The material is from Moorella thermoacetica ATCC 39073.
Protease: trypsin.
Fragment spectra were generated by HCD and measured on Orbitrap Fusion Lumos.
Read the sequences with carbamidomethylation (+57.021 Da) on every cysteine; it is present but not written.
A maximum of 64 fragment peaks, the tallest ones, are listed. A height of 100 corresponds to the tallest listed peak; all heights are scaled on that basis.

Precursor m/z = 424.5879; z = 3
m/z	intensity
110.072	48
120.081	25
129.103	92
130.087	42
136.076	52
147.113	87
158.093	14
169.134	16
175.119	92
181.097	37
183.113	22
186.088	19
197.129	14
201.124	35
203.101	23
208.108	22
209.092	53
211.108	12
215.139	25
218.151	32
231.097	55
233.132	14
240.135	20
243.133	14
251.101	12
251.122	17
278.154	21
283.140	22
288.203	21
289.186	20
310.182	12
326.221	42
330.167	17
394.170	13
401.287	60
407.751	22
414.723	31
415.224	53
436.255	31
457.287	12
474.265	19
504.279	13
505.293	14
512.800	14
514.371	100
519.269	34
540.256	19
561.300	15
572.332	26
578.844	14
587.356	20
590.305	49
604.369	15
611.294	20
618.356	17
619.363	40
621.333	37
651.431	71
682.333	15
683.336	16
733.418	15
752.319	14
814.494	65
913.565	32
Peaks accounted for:
- y1, 175.119
- y2, 288.203
- y3, 401.287
- y4, 514.371
- y5, 651.431
- y5^2+, 326.221
- y6, 814.494
- y6^2+, 407.751
- y7, 913.565
- y7^2+, 457.287
- y9^2+, 572.332
- y1-NH3, 158.093
- y8-H2O^2+, 512.800
- internal TEV, 330.167
- Imm-H, 110.072
- Imm-Y, 136.076
Peptide call: KTEVYHLLLR
Probability correct: 99%
Mods: none
Elemental formula: C59H98N16O15
Theoretical neutral mass: 1270.7398 Da
Mass error: +1.7 ppm
Matched intensity: 35%
Precursor neutral mass: 1270.742 Da
Order not fixed by the main ion series: T2-E3